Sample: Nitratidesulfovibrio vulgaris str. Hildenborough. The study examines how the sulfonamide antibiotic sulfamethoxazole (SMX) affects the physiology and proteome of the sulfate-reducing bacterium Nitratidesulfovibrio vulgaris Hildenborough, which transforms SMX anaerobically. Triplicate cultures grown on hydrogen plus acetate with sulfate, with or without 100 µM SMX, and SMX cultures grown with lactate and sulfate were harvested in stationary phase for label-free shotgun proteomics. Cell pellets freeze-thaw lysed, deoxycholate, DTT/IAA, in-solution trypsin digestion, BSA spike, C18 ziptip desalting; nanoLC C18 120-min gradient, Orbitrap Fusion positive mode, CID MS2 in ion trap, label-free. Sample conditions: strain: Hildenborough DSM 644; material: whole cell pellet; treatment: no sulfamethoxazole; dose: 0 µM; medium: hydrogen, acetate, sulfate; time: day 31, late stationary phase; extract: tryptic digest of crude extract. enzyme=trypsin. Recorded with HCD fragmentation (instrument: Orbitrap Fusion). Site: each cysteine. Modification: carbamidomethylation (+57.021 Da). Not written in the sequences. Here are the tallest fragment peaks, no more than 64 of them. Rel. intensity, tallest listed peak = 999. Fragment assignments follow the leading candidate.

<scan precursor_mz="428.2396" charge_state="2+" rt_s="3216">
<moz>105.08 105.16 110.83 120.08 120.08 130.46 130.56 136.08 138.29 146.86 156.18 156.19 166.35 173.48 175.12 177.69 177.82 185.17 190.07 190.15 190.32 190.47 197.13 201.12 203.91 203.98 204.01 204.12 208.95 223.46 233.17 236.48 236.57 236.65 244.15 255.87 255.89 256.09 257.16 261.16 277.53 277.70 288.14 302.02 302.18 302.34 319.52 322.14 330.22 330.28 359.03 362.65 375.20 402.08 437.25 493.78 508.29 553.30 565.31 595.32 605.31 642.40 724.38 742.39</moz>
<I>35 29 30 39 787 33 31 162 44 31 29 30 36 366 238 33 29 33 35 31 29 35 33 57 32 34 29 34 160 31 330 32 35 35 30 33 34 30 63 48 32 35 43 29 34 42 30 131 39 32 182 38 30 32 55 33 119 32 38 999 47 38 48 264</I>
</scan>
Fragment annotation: 175.12 y(1) | 437.25 y(3) | 508.29 y(4) | 595.32 y(5) | 742.39 y(6) | 261.16 b(2) | 257.16 y(2)-NH3 | 724.38 y(6)-H2O | 233.17 a(2) | 322.14 SAY internal | 120.08 imm F | 136.08 imm Y
Peptide matches:
1. LFSAYVR - 99%
Mods: none
Molecular formula: C41H62N10O10
Calculated monoisotopic mass: 854.4650 Da
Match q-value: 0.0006